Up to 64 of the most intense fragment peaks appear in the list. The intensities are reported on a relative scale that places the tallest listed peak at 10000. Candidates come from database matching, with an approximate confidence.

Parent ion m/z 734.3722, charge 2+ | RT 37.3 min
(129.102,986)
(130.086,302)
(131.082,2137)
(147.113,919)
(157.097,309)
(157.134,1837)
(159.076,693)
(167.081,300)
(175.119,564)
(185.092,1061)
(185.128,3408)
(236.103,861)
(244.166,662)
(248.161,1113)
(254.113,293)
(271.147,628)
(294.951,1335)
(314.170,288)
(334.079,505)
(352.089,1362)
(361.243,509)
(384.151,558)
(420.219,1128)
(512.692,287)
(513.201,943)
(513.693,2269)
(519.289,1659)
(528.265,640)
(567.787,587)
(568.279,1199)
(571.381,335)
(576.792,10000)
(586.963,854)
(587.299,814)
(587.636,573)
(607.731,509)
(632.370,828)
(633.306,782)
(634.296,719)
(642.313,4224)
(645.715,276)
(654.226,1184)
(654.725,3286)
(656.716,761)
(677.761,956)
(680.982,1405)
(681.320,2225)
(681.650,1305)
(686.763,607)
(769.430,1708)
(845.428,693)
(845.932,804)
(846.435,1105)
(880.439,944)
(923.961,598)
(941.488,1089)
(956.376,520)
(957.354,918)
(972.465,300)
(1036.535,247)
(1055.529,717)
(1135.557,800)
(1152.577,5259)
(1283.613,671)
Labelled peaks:
| m/z | ion |
|---|---|
| 131.082 | int. SA-CO |
| 157.134 | a2 |
| 159.076 | int. SA |
| 175.119 | y1 |
| 185.128 | b2 |
| 384.151 | int. PNGD |
| 420.219 | y4 |
| 519.289 | y5 |
| 528.265 | y10++ |
| 567.787 | y11-H2O++ |
| 568.279 | b11++ |
| 576.792 | y11++ |
| 632.370 | y6 |
| 633.306 | y12-H2O++ |
| 634.296 | int. PNGDHI |
| 642.313 | y12++ |
| 769.430 | y7 |
| 941.488 | y9 |
| 1055.529 | y10 |
| 1135.557 | b11 |
| 1152.577 | y11 |
| 1283.613 | y12 |
Likeliest peptide: AIMPNGDHIVSASR (prob. 0.99)
Formula: C61H102N20O20S
Precursor error: -0.1 ppm
Intensity explained: 53%
From protein: Platelet-activating factor acetylhydrolase IB subunit beta (PAFAH1B1, P43034)
Protein's organism: Homo sapiens
Measured neutral mass: 1466.730 Da
Residues the ladder does not order: A1-I2, G6-D7, A12-S13

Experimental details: The origin of the sample is Homo sapiens. Precursor fragmentation: HCD.